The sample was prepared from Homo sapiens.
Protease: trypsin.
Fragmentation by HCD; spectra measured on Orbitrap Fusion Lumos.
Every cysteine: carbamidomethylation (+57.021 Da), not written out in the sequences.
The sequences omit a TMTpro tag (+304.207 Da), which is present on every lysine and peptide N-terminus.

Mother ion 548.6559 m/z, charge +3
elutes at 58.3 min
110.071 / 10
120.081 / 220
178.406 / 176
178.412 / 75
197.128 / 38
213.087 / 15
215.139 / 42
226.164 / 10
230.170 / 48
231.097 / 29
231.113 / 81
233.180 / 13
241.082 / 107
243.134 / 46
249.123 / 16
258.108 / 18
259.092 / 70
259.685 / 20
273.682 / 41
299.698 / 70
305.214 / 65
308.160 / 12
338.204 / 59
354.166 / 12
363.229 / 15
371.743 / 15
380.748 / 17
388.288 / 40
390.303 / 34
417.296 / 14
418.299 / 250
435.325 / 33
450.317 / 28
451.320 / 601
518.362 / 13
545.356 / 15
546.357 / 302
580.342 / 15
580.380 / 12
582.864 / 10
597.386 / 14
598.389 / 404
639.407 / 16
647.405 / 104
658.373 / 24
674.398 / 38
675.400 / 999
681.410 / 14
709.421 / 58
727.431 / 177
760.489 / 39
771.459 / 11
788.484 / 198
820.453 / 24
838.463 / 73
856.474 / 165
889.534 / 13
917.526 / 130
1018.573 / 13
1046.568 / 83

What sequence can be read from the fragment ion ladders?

The precursor ion (m/z 548.6559, charge 3+) has a neutral mass of 1642.946 Da.

For the y series, read from the C-terminus and start from water plus a proton (19.018):
y1 451.320: +432.302 = K(+304.21)
y2 598.389: +147.069 = F
y3 727.431: +129.042 = E
y4 856.474: +129.043 = E
What remains between the final y ion and the whole peptide (MH+)? 787.48 = an unread stretch

b ladder, read from the N-terminal end, beginning with a proton (1.007):
b1 418.299: +417.292 = L/I with the terminal +304.21
b2 546.357: +128.058 = Q
b3 675.400: +129.043 = E
b4 788.484: +113.084 = L/I
b5 917.526: +129.042 = E
b6 1046.568: +129.042 = E
What remains between the final b ion and the whole peptide (MH+, less water)? 579.37 = perhaps F + K(+304.21) (order unknown)

Match = LQEIEEFK, mass (calc.) = 1642.943 Da. The masses do not tell L from I, so that choice is not read from the ladders.

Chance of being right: 99%
Peak assignments:
- Imm-F, 120.081
- internal EI-28, 215.139
- y1^2+, 226.164
- internal EE-28, 231.097
- internal EE-18, 241.082
- internal EI, 243.134
- internal QE, 258.108
- internal EE, 259.092
- y2^2+, 299.698
- intact tag, 305.214
- a1, 390.303
- b1, 418.299
- y1, 451.320
- a2, 518.362
- b2, 546.357
- y2-18, 580.380
- y2, 598.389
- a3, 647.405
- b3-17, 658.373
- b3, 675.400
- y3-18, 709.421
- y3, 727.431
- a4, 760.489
- b4-17, 771.459
- b4, 788.484
- y4-18, 838.463
- y4, 856.474
- a5, 889.534
- b5, 917.526
- a6, 1018.573
- b6, 1046.568